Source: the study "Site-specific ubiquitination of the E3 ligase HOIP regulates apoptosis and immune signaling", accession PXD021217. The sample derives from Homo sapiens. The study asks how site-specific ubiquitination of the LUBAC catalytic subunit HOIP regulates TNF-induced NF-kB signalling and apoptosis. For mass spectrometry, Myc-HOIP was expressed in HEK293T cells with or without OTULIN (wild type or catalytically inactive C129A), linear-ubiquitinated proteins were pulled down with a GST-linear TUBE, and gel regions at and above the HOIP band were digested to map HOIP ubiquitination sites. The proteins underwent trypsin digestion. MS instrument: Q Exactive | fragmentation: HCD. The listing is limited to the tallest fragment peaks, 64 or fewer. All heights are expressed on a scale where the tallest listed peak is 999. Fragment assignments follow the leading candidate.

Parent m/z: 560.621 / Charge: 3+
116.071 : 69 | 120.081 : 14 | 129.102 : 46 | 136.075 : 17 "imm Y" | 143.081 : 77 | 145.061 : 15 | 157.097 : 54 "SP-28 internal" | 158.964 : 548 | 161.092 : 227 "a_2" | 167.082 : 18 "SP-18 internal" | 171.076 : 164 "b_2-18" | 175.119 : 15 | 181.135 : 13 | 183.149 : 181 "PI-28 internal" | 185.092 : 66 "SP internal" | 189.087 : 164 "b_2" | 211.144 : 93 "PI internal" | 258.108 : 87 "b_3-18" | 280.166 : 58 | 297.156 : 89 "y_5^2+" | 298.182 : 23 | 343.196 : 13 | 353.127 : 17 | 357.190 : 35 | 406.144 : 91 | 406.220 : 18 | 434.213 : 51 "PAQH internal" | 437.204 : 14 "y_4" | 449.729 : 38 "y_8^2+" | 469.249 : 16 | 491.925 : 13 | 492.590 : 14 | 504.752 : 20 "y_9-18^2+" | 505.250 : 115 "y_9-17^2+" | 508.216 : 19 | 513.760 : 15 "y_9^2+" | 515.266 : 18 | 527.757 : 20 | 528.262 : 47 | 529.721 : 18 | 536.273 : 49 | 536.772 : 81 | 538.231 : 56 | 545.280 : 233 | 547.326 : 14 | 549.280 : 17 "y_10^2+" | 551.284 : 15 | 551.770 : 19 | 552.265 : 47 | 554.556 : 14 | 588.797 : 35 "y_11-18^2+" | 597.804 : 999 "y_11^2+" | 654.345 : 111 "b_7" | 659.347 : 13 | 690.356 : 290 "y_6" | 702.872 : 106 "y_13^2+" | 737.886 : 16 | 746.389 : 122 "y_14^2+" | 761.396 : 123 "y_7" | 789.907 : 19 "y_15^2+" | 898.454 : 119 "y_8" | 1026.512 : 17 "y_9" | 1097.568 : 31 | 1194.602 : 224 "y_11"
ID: TSSPIPAQHAPRPYAS, 99%
Mods: none | Explained intensity: 67% | Protein's organism: Homo sapiens | Precursor neutral mass: 1678.841 Da | Order not shown by the fragments: P4-I5, P13-S16